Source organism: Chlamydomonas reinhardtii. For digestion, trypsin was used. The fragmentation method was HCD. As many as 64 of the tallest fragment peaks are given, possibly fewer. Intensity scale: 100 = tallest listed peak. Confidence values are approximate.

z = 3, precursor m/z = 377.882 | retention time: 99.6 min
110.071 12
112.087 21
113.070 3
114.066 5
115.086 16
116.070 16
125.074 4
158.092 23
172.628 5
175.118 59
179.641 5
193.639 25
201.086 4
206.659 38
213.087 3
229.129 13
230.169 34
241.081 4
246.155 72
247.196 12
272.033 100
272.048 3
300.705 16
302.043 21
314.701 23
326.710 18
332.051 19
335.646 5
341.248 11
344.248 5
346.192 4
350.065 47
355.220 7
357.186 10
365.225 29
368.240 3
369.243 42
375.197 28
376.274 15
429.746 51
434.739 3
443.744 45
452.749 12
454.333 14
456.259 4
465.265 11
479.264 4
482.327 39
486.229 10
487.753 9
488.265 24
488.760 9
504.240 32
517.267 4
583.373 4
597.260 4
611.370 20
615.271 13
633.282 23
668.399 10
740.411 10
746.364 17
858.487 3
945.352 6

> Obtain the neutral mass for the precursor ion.
Evaluating 3 × (m/z − 1.00728) gives 1130.624 Da.

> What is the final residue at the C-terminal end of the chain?
Arginine, written R.

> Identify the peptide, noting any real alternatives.
(+229.16)-RLEEEAR
Assignment confidence: 99%

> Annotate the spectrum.
175.12 (y1), 246.16 (y2), 375.20 (y3), 504.24 (y4), 633.28 (y5), 746.36 (y6), 193.64 (b1^2), 314.70 (b3^2), 443.74 (b5^2), 479.26 (b6^2), 158.09 (y1-17), 229.13 (y2-17), 357.19 (y3-18), 486.23 (y4-18), 615.27 (y5-18), 482.33 (b2-17), 611.37 (b3-17), 740.41 (b4-17), 434.74 (b5-18^2), 201.09 (internal EA), 112.09 (immonium R-17), 230.17 (whole tag)